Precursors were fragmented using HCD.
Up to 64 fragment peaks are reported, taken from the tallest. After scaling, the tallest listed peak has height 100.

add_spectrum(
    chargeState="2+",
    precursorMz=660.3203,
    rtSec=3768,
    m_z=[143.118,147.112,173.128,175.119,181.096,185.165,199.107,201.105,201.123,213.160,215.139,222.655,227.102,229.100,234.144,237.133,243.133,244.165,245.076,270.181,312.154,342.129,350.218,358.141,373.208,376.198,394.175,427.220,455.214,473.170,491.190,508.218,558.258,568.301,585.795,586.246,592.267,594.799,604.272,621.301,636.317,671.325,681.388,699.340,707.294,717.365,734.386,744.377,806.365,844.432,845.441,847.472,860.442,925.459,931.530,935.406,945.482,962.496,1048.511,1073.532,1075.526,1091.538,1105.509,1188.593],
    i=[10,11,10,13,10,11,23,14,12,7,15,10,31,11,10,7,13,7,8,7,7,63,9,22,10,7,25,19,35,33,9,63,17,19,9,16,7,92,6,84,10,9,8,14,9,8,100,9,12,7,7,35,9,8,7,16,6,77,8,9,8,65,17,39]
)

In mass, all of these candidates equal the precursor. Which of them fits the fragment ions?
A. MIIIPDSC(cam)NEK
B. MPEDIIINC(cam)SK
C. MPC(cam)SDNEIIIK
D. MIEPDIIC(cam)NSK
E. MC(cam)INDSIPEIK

Option: B; peptide: MPEDIIINC(cam)SK. In terms of matched b and y ions, the counts are 4 for A, 15 for B, 5 for C, 10 for D and 3 for E.

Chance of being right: 99%
Fragment assignments:
m/z 147.112: y1
m/z 234.144: y2
m/z 394.175: y3
m/z 508.218: y4
m/z 621.301: y5
m/z 734.386: y6
m/z 847.472: y7
m/z 962.496: y8
m/z 1091.538: y9
m/z 1188.593: y10
m/z 594.799: y10++
m/z 229.100: b2
m/z 358.141: b3
m/z 473.170: b4
m/z 699.340: b6
m/z 491.190: y4-NH3
m/z 604.272: y5-NH3
m/z 717.365: y6-NH3
m/z 1073.532: y9-H2O
m/z 585.795: y10-H2O++
m/z 201.105: a2
m/z 199.107: int PE-CO
m/z 227.102: int PE
m/z 245.076: int ED
m/z 342.129: int PED
m/z 455.214: int PEDI
m/z 568.301: int PEDII